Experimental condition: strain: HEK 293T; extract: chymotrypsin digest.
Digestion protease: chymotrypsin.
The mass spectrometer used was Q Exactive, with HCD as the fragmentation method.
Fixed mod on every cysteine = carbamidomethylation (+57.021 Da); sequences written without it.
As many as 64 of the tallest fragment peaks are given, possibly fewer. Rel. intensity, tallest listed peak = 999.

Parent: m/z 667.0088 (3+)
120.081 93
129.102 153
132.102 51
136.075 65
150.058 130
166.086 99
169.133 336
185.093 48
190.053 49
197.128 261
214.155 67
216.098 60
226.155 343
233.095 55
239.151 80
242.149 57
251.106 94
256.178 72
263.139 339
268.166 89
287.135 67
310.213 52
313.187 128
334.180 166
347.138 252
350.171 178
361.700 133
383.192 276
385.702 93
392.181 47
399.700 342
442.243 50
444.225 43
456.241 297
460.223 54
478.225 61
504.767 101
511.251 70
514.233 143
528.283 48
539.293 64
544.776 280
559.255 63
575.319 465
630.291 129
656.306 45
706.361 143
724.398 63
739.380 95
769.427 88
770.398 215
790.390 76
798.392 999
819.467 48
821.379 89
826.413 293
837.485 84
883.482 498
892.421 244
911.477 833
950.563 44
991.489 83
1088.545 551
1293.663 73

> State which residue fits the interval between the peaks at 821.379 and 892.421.
Here the gap is 71.042, a match for alanine (A) with its residue mass of 71.037.

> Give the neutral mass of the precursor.
1998.005 Da = 3 × (m/z − 1.00728).

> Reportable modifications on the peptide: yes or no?
No, none.

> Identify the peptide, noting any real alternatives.
VRPGEQMIPVADMPKSPF [near certain]

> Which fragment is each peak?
{"166.086": "y1 +F", "263.139": "y2 +P", "350.171": "y3 +S", "575.319": "y5 +PK", "706.361": "y6 +M", "821.379": "y7 +D", "892.421": "y8 +A", "991.489": "y9 +V", "1088.545": "y10 +P", "544.776": "y10^2", "256.178": "b2 +VR", "539.293": "b5 +PGE", "334.180": "b6^2 +Q", "798.392": "b7 +M", "399.700": "b7^2", "911.477": "b8 +I", "456.241": "b8^2", "504.767": "b9^2 +P", "1293.663": "b12 +VAD", "239.151": "b2-17", "120.081": "b2-17^2", "770.398": "a7", "883.482": "a8", "169.133": "PV-28 internal", "185.093": "SP internal", "197.128": "PV internal", "226.155": "PK internal", "268.166": "PVA internal", "310.213": "IPV internal", "313.187": "PKS internal", "383.192": "PVAD internal", "444.225": "MPKS internal", "514.233": "PVADM internal", "656.306": "PGEQMI internal"}

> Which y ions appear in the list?
y1, y2, y3, y5, y6, y7, y8, y9 and y10.